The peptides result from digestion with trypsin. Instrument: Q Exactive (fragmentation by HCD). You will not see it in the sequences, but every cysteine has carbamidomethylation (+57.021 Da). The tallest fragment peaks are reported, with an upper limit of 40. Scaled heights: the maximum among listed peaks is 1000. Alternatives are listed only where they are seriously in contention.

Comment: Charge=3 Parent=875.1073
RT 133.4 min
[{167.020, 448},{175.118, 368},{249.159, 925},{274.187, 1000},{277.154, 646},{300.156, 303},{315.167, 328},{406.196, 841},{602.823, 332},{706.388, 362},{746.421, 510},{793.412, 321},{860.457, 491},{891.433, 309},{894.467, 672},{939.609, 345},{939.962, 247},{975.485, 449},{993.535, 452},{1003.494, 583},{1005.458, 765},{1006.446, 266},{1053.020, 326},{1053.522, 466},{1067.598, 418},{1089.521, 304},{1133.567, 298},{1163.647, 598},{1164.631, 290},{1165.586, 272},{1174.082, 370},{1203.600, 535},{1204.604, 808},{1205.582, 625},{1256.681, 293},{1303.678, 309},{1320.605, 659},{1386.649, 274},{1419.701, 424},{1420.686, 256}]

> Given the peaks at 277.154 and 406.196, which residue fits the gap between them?
With a residue mass of 129.043, glutamate (E) matches the gap of 129.042.

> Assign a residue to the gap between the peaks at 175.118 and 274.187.
That is a gap of 99.069, so it matches valine (V) (residue mass 99.068).

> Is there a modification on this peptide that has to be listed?
Modifications to report: none.

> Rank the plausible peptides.
LYELVGHLAAHVDTEDNPLFDVR
Confidence: confident, 99%

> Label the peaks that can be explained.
[(274.19, "y2"), (249.16, "a2"), (406.20, "b3"), (1320.61, "y11"), (277.15, "b2"), (1205.58, "y10"), (1003.49, "y18^2"), (746.42, "y6"), (860.46, "y7"), (1053.52, "y19^2 13C"), (975.49, "y8"), (1419.70, "y12"), (1067.60, "b10"), (1174.08, "y21^2"), (175.12, "y1"), (602.82, "b11^2"), (1053.02, "y19^2"), (1165.59, "y21-NH3^2")]

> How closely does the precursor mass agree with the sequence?
The computed m/z is 875.1099; the error is therefore -3.0 ppm.

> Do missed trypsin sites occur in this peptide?
No missed cleavages.